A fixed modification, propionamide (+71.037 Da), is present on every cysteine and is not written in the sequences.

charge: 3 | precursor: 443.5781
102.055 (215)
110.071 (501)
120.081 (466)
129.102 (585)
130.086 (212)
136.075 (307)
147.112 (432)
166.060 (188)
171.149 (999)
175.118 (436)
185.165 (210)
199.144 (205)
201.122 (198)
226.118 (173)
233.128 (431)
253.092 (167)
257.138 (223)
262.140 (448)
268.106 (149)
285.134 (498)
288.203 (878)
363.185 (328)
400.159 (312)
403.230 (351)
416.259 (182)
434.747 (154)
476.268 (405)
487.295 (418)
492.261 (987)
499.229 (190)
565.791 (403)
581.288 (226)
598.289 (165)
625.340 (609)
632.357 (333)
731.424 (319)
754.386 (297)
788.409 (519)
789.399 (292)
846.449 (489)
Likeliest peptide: VVFHDVGVLTDK (prob. 99%)
Modifications: none; Calculated monoisotopic mass: 1327.7136 Da; Explained intensity: 60%; Bond coverage: 10 of 11; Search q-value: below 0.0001
Fragment annotation:
102.055 (215) = none
110.071 (501) = Imm-H
120.081 (466) = Imm-F
129.102 (585) = y1-H2O+
130.086 (212) = y1-NH3+
136.075 (307) = none
147.112 (432) = y1+
166.060 (188) = none
171.149 (999) = a2+
175.118 (436) = none
185.165 (210) = none
199.144 (205) = b2+
201.122 (198) = none
226.118 (173) = none
233.128 (431) = none
253.092 (167) = int. HD
257.138 (223) = int. FH-CO
262.140 (448) = y2+
268.106 (149) = none
285.134 (498) = int. FH
288.203 (878) = none
363.185 (328) = y3+
400.159 (312) = int. FHD
403.230 (351) = none
416.259 (182) = none
434.747 (154) = none
476.268 (405) = y4+
487.295 (418) = none
492.261 (987) = y9++
499.229 (190) = int. VFHD
565.791 (403) = y10++
581.288 (226) = none
598.289 (165) = b5+
625.340 (609) = none
632.357 (333) = y6+
731.424 (319) = y7+
754.386 (297) = b7+
788.409 (519) = none
789.399 (292) = none
846.449 (489) = y8+

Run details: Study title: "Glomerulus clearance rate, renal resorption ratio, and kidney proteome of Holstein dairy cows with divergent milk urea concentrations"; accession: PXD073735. Organism of origin: Bos taurus. The sample: strain: German Holstein; material: kidney cortex and medulla; medium: total mixed ration, 15% crude protein. For digestion, trypsin was used. Spectrometer: Q Exactive HF.